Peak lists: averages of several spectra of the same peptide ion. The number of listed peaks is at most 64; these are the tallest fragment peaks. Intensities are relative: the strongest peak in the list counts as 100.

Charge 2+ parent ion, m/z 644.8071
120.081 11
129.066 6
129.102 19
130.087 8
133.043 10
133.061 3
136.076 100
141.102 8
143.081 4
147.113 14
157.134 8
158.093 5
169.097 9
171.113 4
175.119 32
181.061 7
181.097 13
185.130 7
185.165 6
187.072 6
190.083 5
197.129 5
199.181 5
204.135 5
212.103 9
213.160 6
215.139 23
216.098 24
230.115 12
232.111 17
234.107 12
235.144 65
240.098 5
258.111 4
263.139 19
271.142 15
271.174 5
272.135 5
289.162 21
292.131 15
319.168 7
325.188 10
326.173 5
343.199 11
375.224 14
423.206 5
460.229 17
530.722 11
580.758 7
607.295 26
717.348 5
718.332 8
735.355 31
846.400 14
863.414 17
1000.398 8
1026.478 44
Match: YVYQQFGNNR
Est. probability: 99%
Monoisotopic mass: 1287.5996 Da; Share of listed intensity explained: 52%; Backbone bonds with an ion: 7 of 9; Protein: Soluble lytic murein transglycosylase (slt, P0AGC3); Location: 563-572; Protein's organism: Escherichia coli; Residues whose order the peaks leave open: Y1-V2, G7-N8
Peak assignments: 120.081 Imm-F; 136.076 Imm-Y; 158.093 y1-NH3; 175.119 y1; 235.144 a2; 263.139 b2; 272.135 y2-NH3; 289.162 y2; 292.131 internal-YQ; 460.229 y4; 607.295 y5; 718.332 y6-NH3; 735.355 y6; 863.414 y7; 1026.478 y8

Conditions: The sample is from Escherichia coli. Note that fragmentation was by HCD.